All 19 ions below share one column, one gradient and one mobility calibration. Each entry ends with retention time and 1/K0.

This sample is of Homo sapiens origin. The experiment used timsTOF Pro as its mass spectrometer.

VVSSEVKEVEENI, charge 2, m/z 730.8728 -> 1/K0 0.997, RT 53.7 min
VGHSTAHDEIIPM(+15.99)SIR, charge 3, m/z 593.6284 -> 1/K0 0.855, RT 34.3 min
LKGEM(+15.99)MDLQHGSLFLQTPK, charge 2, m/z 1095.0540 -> 1/K0 1.231, RT 54.8 min
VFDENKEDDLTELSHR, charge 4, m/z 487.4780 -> 1/K0 0.800, RT 42.6 min
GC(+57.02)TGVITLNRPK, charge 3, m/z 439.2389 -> 1/K0 0.792, RT 32.0 min
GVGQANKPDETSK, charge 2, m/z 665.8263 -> 1/K0 0.956, RT 4.0 min
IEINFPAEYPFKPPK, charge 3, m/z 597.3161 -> 1/K0 0.893, RT 73.5 min
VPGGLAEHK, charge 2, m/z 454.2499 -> 1/K0 0.774, RT 14.6 min
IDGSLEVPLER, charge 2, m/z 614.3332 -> 1/K0 0.945, RT 55.7 min
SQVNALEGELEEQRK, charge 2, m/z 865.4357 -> 1/K0 1.105, RT 43.4 min
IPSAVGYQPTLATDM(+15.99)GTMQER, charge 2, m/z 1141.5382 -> 1/K0 1.234, RT 57.1 min
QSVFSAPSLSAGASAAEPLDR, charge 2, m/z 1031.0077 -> 1/K0 1.201, RT 67.0 min
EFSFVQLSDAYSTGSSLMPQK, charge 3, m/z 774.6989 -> 1/K0 1.012, RT 87.8 min
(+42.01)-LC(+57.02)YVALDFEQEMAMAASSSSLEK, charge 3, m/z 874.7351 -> 1/K0 1.072, RT 92.2 min
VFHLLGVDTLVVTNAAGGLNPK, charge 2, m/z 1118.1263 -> 1/K0 1.259, RT 84.4 min
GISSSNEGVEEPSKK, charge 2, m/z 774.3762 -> 1/K0 1.046, RT 19.8 min
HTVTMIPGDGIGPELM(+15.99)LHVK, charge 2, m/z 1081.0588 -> 1/K0 1.285, RT 64.5 min
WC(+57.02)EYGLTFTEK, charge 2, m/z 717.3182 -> 1/K0 1.004, RT 61.9 min
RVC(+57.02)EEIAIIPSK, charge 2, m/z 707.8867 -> 1/K0 0.989, RT 44.2 min